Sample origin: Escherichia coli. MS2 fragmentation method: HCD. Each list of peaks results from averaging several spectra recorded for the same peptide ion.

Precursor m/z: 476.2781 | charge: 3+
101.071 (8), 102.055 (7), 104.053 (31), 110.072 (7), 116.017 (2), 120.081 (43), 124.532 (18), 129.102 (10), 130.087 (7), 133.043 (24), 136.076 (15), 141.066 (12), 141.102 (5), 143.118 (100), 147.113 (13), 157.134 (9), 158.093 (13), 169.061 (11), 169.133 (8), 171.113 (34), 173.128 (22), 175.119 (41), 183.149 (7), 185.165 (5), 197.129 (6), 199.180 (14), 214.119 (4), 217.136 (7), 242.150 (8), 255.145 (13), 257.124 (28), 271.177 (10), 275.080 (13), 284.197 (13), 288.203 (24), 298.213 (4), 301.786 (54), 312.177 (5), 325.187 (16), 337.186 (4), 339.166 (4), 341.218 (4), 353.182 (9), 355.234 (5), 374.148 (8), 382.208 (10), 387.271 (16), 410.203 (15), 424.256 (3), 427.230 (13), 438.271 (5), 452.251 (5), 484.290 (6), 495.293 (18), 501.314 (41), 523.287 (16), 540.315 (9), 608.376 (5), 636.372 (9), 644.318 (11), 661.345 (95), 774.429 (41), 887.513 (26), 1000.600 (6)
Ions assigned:
y1 +R	175.119
y2 +I	288.203
y3 +V	387.271
y4 +N	501.314
y5 +C(cam)	661.345
y6 +I	774.429
y7 +L	887.513
y8 +L	1000.600
b2 +GL	171.113
b3 +A	242.150
b5 +NA	427.230
b6 +L	540.315
y1-NH3	158.093
y2-NH3	271.177
y4-NH3	484.290
y5-NH3	644.318
b4-NH3	339.166
b5-NH3	410.203
b6-NH3	523.287
b7-NH3	636.372
a2	143.118
internal-NV	214.119
internal-ANA	257.124
internal-C(cam)N	275.080
internal-ALL	298.213
internal-C(cam)NV	374.148
C(cam) immonium	133.043
Putative peptide: GLANALLIC(cam)NVIR [99%]
Calculated monoisotopic mass: 1425.8126 Da
Intensity explained: 59%
Backbone bonds with an ion: 10 of 12
Source protein: Bifunctional aldehyde-alcohol dehydrogenase AdhE (adhE, P0A9Q7)
Location: 738-750